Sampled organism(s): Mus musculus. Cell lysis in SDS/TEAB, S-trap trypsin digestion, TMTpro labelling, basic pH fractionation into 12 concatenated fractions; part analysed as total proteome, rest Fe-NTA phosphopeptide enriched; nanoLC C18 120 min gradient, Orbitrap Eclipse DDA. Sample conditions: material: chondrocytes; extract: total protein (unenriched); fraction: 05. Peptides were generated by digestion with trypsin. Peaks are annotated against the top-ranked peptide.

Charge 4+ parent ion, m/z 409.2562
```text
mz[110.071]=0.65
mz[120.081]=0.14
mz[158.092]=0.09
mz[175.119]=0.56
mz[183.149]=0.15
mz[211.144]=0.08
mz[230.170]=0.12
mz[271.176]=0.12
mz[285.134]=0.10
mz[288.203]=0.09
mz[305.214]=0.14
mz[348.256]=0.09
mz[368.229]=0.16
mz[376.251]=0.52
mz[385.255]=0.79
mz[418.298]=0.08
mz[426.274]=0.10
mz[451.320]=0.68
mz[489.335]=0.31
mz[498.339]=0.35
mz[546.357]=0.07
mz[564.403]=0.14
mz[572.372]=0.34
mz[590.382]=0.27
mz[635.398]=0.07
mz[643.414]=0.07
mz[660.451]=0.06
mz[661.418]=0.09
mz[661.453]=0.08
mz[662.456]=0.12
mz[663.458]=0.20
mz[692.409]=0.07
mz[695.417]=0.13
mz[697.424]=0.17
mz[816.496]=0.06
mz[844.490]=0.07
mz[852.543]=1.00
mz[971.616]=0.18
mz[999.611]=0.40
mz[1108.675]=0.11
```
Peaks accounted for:
110.071,immonium H
120.081,immonium F
158.092,y1-NH3
175.119,y1
183.149,int(LP-CO)
211.144,int(LP)
271.176,y2-NH3
285.134,int(FH)
288.203,y2
305.214,cleaved tag
368.229,y3-NH3
385.255,y3
498.339,y4
635.398,y5
852.543,b2
971.616,a3
999.611,b3
Candidate peptides:
#1 [TMTpro]-K[TMTpro]DFHLPLR	confident, 99%
Chemical formula: C64[13C]14H126N16[15N]4O17 | Share of listed intensity explained: 56% | Protein: Carboxypeptidase M (Cpm, Q80V42) | Location: 390-397 | Protein's organism: Mus musculus | Residues the ladder does not order: K1-D2